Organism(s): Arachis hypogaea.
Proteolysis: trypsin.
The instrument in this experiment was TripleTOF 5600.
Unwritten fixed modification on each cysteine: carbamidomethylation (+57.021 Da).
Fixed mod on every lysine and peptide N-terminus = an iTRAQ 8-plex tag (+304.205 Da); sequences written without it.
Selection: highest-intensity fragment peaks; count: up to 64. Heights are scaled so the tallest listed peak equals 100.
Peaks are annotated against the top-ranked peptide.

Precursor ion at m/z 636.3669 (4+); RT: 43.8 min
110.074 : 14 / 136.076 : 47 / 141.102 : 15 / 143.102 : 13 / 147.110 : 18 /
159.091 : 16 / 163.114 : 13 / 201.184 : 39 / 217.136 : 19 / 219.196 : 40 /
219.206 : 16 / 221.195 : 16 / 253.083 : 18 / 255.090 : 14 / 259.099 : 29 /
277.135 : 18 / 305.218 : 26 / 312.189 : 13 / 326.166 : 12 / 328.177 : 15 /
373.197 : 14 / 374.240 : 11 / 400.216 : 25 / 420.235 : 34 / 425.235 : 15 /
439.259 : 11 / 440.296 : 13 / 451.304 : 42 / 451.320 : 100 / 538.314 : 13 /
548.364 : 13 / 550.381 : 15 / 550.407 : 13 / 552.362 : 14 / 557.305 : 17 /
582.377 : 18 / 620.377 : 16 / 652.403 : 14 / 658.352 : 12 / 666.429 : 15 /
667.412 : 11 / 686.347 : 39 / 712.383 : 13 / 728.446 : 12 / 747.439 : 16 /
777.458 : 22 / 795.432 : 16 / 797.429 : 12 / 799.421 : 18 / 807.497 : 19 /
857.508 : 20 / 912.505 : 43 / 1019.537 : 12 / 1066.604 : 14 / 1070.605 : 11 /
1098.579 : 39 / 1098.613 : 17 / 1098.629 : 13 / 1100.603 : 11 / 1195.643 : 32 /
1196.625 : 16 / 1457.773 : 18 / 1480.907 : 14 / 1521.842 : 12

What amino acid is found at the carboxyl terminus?
The residue is lysine (K).

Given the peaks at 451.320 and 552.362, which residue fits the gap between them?
The gap amounts to 101.042; the matching residue is threonine (T) at residue mass 101.048.

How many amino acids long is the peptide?
Residue count: 16.

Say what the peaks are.
451.320 -> y1 +K, 552.362 -> y2 +T, 420.235 -> b1 +D, 557.305 -> b2 +H, 686.347 -> b3 +E, 799.421 -> b4 +I, 400.216 -> b4++, 912.505 -> b5 +I, 1098.579 -> b6 +W, 1195.643 -> b7 +P, 712.383 -> b9++ +PM, 658.352 -> a3, 110.074 -> immonium H, 159.091 -> immonium W

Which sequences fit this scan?
#1 DHEIIWPPMVIIQNTK - 0.99

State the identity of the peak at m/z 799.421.
m/z 799.421 is assigned as b4, that is, the first 4 residues (DHEI), charge 1+.

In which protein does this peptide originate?
XS domain-containing protein (Ahy_A02g009291, A0A445EGM7), residues 325 to 340; number of other genes with the same peptide: 1.